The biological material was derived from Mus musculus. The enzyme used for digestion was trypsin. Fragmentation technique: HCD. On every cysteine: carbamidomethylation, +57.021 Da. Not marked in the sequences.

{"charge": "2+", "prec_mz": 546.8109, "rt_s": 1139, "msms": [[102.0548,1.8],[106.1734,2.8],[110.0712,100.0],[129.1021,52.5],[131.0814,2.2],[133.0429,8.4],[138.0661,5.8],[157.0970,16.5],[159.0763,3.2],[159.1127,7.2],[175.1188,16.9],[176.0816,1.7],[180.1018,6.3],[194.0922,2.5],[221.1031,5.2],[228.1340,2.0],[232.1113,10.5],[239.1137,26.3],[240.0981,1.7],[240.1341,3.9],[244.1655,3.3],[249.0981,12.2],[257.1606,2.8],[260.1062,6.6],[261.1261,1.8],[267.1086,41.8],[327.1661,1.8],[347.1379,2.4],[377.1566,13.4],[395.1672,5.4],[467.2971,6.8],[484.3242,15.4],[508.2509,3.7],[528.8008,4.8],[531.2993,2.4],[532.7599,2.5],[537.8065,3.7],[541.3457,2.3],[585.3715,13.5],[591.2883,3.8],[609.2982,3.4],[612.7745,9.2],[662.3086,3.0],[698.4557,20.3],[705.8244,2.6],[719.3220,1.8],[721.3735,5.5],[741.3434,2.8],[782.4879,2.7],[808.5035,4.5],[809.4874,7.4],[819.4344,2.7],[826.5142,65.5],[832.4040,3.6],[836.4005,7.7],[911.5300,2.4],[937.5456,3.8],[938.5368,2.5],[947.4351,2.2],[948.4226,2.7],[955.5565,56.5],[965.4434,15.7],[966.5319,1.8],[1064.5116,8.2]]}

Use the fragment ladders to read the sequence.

Precursor m/z = 546.8109, charge = 2+, neutral mass = 1091.607 Da.

y series, read from the C-terminus, beginning at water plus a proton (19.018):
y1 175.1188: +156.1010 = R
y? 484.3242: +309.2054 = residues left unassigned
y? 585.3715: +101.0473 = T
y? 698.4557: +113.0842 = L/I
y? 826.5142: +128.0585 = Q
y? 955.5565: +129.0423 = E
Last y -> MH+ (whole peptide): 137.06 = H

We read the b series from the N-terminus, starting from a proton (1.007):
b2 267.1086: +266.1013 = a gap, perhaps E + H
b3 395.1672: +128.0586 = Q
b4 508.2509: +113.0837 = L/I
b5 609.2982: +101.0473 = T
b7 819.4344: +210.1362 = a gap, perhaps L/I + P
Step from the last b ion to MH+ less water: 255.17 = a gap, perhaps R + V

From b 819.4344, y 175.1188 and the neutral mass: 99.07 = V

Sequence with mass gaps: HEQLT<gap 210.1362>VR. L is written for L/I.

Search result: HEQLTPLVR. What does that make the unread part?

PL accounts for the 210.1362 gap (calc. 210.137).
Its calculated mass is 1091.609 Da, and the precursor gives 1091.607.

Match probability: 99%
Marked peaks: Imm-E 102.0548, Imm-H 110.0712, y1+ 175.1188, a2+ 239.1137, b2-H2O+ 249.0981, y2-NH3+ 257.1606, b2+ 267.1086, b3-H2O+ 377.1566, b3+ 395.1672, y4-NH3+ 467.2971, y4+ 484.3242, b4+ 508.2509, precursor-H2O++ 537.8065, y5+ 585.3715, b5-H2O+ 591.2883, b5+ 609.2982, y6+ 698.4557, y7-H2O+ 808.5035, y7-NH3+ 809.4874, b7+ 819.4344, y7+ 826.5142, y8-H2O+ 937.5456, y8-NH3+ 938.5368, y8+ 955.5565